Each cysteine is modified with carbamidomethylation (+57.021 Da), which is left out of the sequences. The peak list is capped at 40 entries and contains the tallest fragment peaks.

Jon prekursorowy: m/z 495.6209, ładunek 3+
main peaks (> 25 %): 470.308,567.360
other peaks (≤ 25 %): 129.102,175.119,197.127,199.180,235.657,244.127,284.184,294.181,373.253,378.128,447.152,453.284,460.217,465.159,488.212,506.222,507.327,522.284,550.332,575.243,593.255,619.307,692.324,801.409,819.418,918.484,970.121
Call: LLKDFDSVPPVVR
ID confidence: 90%
Next best: none
PTMs: none | Elemental formula: C69H113N17O19 | Monoisotopic mass: 1483.8399 Da | Precursor error: +0.7 ppm | Explained intensity: 86% | Bond coverage: 5 of 12 | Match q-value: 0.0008 | Observed mass: 1483.841 Da | Residues whose order the peaks leave open: L1-S7
Marked peaks:
y1	175.12
internal VP	197.13
a2	199.18
y4²⁺	235.66
internal KD	244.13
y5²⁺	284.18
internal VPP	294.18
y3	373.25
internal DFD	378.13
y4-NH3	453.28
internal DFDS	465.16
y4	470.31
internal KDFD	506.22
y5-NH3	550.33
y5	567.36
b7-H2O	801.41
b7	819.42
b8	918.48

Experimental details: Peptides were produced with trypsin as the protease. Recorded on Q Exactive Plus.